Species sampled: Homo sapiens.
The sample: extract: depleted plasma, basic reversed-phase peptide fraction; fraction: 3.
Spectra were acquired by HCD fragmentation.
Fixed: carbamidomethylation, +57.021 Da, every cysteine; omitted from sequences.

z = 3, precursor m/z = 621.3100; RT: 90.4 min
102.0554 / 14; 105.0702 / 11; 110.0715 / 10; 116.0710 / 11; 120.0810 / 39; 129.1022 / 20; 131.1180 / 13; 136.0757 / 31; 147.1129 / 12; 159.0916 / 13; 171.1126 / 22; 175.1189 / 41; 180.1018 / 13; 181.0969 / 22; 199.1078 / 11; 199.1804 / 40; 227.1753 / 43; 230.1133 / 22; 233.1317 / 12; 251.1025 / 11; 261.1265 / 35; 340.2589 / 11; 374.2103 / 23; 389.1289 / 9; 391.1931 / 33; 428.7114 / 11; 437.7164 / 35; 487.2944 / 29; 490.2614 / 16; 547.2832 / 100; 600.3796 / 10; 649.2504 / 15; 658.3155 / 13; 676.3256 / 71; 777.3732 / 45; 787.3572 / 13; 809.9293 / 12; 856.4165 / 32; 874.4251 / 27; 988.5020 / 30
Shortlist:
* ILIM(+15.99)LTDGDPTEGVTDR - 99%
Modified residues: oxidation on M4
Formula: C78H132N20O30S
Mass error: -3.1 ppm
Share of listed intensity explained: 75%
Species: Homo sapiens
What each peak is:
175.12  y1
391.19  y3
490.26  y4
547.28  y5
676.33  y6
777.37  y7
874.43  y8
437.72  y8++
227.18  b2
340.26  b3
487.29  b4
600.38  b5
988.50  b9
658.32  y6-H2O
856.42  y8-H2O
428.71  y8-H2O++
199.18  a2
171.11  int PT-CO
181.10  int PT-H2O
199.11  int PT
233.13  int IM(+15.99)-CO
261.13  int IM(+15.99)
374.21  int LIM(+15.99)
389.13  int TDGD
102.06  Imm-E